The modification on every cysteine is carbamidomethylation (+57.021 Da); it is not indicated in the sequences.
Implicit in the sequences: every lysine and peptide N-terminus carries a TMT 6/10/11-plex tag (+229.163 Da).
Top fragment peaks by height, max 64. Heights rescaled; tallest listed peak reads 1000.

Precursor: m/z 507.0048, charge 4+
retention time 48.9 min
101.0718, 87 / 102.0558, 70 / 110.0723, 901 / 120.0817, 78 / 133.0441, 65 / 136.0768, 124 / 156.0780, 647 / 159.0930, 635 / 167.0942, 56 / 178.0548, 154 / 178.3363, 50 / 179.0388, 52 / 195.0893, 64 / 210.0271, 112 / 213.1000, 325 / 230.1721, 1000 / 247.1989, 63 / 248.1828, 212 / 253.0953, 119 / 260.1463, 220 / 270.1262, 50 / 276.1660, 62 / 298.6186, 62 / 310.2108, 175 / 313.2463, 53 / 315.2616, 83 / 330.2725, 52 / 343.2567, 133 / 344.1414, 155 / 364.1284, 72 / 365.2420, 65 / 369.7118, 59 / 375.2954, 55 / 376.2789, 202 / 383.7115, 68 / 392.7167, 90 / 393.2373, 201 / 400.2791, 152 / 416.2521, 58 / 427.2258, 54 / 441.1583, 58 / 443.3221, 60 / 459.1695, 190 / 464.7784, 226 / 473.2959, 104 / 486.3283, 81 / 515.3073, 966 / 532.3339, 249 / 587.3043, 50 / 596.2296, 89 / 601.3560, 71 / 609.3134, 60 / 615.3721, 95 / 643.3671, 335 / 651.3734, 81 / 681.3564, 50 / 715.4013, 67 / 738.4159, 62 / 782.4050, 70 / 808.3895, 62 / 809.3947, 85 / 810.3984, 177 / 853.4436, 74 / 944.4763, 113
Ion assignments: 156.0780 [y1 +H] | 213.1000 [y2 +G] | 344.1414 [y3 +M] | 459.1695 [y4 +D] | 596.2296 [y5 +H] | 298.6186 [y5²⁺] | 343.2567 [b1 +I] | 400.2791 [b2 +G] | 515.3073 [b3 +D] | 643.3671 [b4 +Q] | 944.4763 [b6 +WD] | 651.3734 [b7²⁺ +K] | 715.4013 [b8²⁺ +Q] | 195.0893 [y2-H2O] | 441.1583 [y4-H2O] | 315.2616 [a1] | 615.3721 [a4] | 253.0953 [int. HD] | 473.2959 [int. DK] | 486.3283 [int. KQ] | 601.3560 [int. DKQ] | 738.4159 [int. DKQH] | 101.0718 [Imm-Q] | 110.0723 [Imm-H] | 159.0930 [Imm-W] | 230.1721 [tag ion]
Matches:
1. IGDQWDKQHDMGH: confident
Matched intensity: 64%
Bonds covered: 11 of 12
Organism: Homo sapiens
Neutral mass: 2023.990 Da
Peptide ends: one end was not made by the enzyme
Residues whose order the peaks leave open: W5-D6

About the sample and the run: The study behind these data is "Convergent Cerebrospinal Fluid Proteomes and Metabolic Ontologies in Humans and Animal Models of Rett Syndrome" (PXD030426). Organisms in this study: Homo sapiens and Rattus norvegicus. The enzyme used for digestion was trypsin. Which instrument and fragmentation? Orbitrap Fusion Lumos and HCD.